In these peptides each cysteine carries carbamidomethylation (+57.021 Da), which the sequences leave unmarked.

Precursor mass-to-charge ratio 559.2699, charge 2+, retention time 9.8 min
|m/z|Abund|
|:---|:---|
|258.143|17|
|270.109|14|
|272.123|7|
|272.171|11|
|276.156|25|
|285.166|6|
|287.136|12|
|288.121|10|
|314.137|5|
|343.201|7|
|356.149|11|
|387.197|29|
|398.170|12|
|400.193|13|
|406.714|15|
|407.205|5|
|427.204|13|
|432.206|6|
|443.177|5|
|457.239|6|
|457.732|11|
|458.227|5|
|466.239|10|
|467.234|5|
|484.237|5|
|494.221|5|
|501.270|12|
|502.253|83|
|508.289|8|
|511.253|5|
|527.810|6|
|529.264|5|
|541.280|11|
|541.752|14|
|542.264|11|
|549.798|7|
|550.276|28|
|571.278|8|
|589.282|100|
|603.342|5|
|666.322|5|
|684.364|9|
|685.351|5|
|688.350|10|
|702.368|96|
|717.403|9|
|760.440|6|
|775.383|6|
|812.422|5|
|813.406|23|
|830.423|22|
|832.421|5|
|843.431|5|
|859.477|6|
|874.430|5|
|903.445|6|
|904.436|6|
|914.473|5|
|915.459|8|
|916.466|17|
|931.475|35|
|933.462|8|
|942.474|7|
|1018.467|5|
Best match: GETQLSPEEK (secure, 99%)
Theoretical neutral mass: 1116.5299 Da
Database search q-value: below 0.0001
Protein: DNA-directed RNA polymerase subunit beta (rpoB, Q1D7U3)
Organism: Myxococcus xanthus
Peak identities:
y5	589.28
y6	702.37
y4	502.25
y8	931.48
precursor-H2O^2	550.28
y2	276.16
y7-NH3	813.41
y7	830.42
y2-H2O	258.14
y7-H2O^2	406.71
b3-H2O	270.11
a5	501.27
b4-H2O	398.17
y8-NH3^2	457.73
b3	288.12
y8^2	466.24
y6-H2O	684.36
y5-H2O	571.28
internal TQL	343.20
y8-H2O^2	457.24
y7-H2O	812.42
b5	529.26
internal SPEE	443.18
y4-H2O	484.24
internal SPE	314.14
y6-NH3	685.35
y7-NH3^2	407.21
b5-H2O	511.25
Looks chimeric with: VDGASPQANMK, charge 2, m/z 559.27; its peaks: b3 272.12, y6 688.35, y7 775.38, y10 1018.47

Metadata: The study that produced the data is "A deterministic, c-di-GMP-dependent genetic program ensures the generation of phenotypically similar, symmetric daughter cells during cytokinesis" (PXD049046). The sample was prepared from Myxococcus xanthus. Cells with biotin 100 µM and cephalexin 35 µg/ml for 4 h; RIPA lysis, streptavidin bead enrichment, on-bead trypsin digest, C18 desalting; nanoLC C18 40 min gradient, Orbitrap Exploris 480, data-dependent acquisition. The sample: material: cells; treatment: biotin 100 µM and cephalexin 35 µg/ml; time: 4 h; medium: 1% CTT liquid medium; extract: streptavidin enrichment of biotinylated proteins, on-bead tryptic digest. Proteins were cut into peptides with trypsin. For these measurements the instrument was Orbitrap Exploris 480 and fragmentation was done by HCD.